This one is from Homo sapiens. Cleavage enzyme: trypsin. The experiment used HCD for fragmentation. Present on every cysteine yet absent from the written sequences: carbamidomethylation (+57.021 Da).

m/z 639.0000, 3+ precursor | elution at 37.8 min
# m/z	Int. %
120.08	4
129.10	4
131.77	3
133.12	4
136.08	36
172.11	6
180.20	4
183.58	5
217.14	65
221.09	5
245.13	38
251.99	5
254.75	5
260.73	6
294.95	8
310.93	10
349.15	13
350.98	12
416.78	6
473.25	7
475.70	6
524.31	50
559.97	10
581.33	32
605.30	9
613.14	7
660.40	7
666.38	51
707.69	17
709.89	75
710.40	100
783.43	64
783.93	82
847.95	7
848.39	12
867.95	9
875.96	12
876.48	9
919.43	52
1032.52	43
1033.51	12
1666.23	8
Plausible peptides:
1) YGQFSGLNPGGRPITPPR as its M+1 isotope	60%
2) YGQ[Deamidated]FSGLNPGGRPITPPR	30%
Source protein: Serine/threonine-protein phosphatase PP1-alpha catalytic subunit (PPP1CA, P62136)
Position in protein: 306-323
Interpreted peaks for the first candidate: imm(F) (120.08); imm(Y) (136.08); b2 (221.09); b3 (349.15); y10 2+ (524.31); y11 2+ (581.33); y13 2+ (666.38); y14 2+ (709.89); y14 2+ isotope (710.40); y15 2+ (783.43); y17 2+ (875.96)